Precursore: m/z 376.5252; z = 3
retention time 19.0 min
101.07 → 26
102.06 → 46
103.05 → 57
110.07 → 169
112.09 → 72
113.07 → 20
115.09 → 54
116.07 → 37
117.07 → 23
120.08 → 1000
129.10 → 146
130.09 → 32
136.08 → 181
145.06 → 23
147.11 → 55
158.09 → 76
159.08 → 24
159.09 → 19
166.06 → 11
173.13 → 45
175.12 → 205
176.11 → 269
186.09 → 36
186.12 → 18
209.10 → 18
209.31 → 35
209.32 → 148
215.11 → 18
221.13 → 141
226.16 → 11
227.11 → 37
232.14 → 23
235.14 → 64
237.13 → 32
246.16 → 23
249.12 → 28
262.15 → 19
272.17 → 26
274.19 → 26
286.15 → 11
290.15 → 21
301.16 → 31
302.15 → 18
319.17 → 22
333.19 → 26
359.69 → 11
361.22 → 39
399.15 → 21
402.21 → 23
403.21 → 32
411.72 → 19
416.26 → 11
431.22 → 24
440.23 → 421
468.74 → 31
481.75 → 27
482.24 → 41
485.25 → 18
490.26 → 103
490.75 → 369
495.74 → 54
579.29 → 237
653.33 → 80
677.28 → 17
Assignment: FTGSRPYSGR
Reliability: confident, 99%
Competing matches: none
Modifications: none | Elemental formula: C49H74N16O15 | Theoretical neutral mass: 1126.5520 Da | Mass error: +1.6 ppm | Intensity explained: 62% | Cleavages seen: 8 of 9 | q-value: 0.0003 | Neutral mass: 1126.554 Da
Peak annotations: 175.12 y(1) +R | 232.14 y(2) +G | 319.17 y(3) +S | 482.24 y(4) +Y | 579.29 y(5) +P | 290.15 y(5)²⁺ | 411.72 y(7)²⁺ +SR | 440.23 y(8)²⁺ +G | 490.75 y(9)²⁺ +T | 249.12 b(2) +FT | 158.09 y(1)-NH3 | 215.11 y(2)-NH3 | 301.16 y(3)-H2O | 302.15 y(3)-NH3 | 359.69 y(6)-NH3²⁺ | 431.22 y(8)-H2O²⁺ | 481.75 y(9)-H2O²⁺ | 221.13 a(2) | 117.07 internal GS-CO | 145.06 internal GS | 159.08 internal TG | 402.21 internal TGSR | 112.09 imm. R-NH3 | 120.08 imm. F | 136.08 imm. Y

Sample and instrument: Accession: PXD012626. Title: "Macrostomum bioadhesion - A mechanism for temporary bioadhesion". The sample analysed here came from Macrostomum lignano. Recorded for this sample: strain: DV1; material: tail tissue; extract: deglycosylated. The proteins underwent trypsin digestion. Instrument = Q Exactive; fragmentation = HCD.